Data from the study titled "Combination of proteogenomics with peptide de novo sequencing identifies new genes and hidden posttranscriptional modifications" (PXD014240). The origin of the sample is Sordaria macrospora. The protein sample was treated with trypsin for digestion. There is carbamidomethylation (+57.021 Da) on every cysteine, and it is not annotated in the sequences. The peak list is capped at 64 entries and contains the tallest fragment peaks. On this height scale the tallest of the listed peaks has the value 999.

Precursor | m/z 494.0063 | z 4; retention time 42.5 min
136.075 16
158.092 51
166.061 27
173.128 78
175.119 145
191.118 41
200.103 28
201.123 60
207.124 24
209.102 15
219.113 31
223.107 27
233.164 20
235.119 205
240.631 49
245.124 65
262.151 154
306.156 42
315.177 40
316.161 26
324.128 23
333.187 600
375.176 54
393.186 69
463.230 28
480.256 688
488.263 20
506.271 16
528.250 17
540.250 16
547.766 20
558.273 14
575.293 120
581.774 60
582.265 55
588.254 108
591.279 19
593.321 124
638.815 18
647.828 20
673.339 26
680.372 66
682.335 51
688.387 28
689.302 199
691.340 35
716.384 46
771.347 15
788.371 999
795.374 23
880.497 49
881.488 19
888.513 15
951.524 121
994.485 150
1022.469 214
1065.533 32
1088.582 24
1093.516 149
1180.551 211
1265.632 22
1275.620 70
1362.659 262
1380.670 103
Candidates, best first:
* VTNAMRDPHASLSLFASR (almost certain, 98%)
Modified residues: none
Formula: C84H137N27O26S
Organism: Sordaria macrospora
Matched peaks:
  158.09 y1-17
  173.13 a2
  175.12 y1
  191.12 int(FA-28)
  201.12 b2
  207.12 int(PH-28)
  209.10 int(HA)
  219.11 int(FA)
  235.12 int(PH)
  240.63 y4^2
  245.12 y2-17
  262.15 y2
  306.16 int(PHA)
  315.18 y3-18
  316.16 y3-17
  333.19 y3
  393.19 int(PHAS)
  463.23 y4-17
  480.26 y4
  506.27 int(PHASL)
  581.77 b11-18^2
  582.27 b11-17^2
  593.32 y11^2
  673.34 b6
  680.37 y6
  771.35 b7-17
  788.37 b7
  951.52 y9
  1088.58 y10
  1093.52 b10
  1180.55 b11
  1275.62 b12-18
  1362.66 b13-18
  1380.67 b13